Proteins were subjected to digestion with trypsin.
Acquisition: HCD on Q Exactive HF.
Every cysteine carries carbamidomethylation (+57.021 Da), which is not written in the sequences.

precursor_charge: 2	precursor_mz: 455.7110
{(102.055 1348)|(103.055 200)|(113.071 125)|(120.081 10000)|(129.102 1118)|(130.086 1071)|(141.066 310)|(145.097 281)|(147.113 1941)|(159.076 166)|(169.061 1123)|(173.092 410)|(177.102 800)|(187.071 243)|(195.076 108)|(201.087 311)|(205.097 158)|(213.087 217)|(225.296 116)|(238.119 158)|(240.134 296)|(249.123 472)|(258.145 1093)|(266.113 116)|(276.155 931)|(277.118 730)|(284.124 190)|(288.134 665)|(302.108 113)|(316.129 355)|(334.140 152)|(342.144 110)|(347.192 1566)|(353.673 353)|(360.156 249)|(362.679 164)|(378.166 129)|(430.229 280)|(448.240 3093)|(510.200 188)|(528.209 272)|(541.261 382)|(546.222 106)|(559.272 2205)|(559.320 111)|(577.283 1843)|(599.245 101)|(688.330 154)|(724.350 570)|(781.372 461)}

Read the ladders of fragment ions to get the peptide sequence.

The precursor appears at m/z 455.7110 with charge 2+; its neutral mass is 909.407 Da.

y series (read from the C-terminus; start 19.018, water plus a proton):
y1 147.113: +128.095 = K
y2 276.155: +129.042 = E
y3 347.192: +71.037 = A
y4 448.240: +101.048 = T
y5 577.283: +129.043 = E
y6 724.350: +147.067 = F
y7 781.372: +57.022 = G
From the last y ion up to MH+: 129.04 = E

b ladder, read from the N-terminal end, beginning with a proton (1.007):
b ion 187.071: +186.064 = possibly W, or A + D, or E + G (order not shown)
b ion 334.140: +147.069 = F

Assigned peptide EGFETAEK, theoretical mass 909.408 Da.

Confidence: secure, 99%
Assigned peaks: y1 = 147.113 | y2 = 276.155 | y3 = 347.192 | y4 = 448.240 | y5 = 577.283 | y6 = 724.350 | y6++ = 362.679 | y7 = 781.372 | b2 = 187.071 | b3 = 334.140 | y1-H2O = 129.102 | y1-NH3 = 130.086 | y2-H2O = 258.145 | y4-H2O = 430.229 | y5-H2O = 559.272 | y6-H2O++ = 353.673 | b2-H2O = 169.061 | b3-H2O = 316.129 | b5-H2O = 546.222 | a1 = 102.055 | a2 = 159.076 | internal-TA-CO = 145.097 | internal-TA = 173.092 | internal-GF-CO = 177.102 | internal-AE = 201.087 | internal-GF = 205.097 | internal-FE-CO = 249.123 | internal-FE = 277.118 | internal-FET-H2O = 360.156 | internal-FET = 378.166 | imm F = 120.081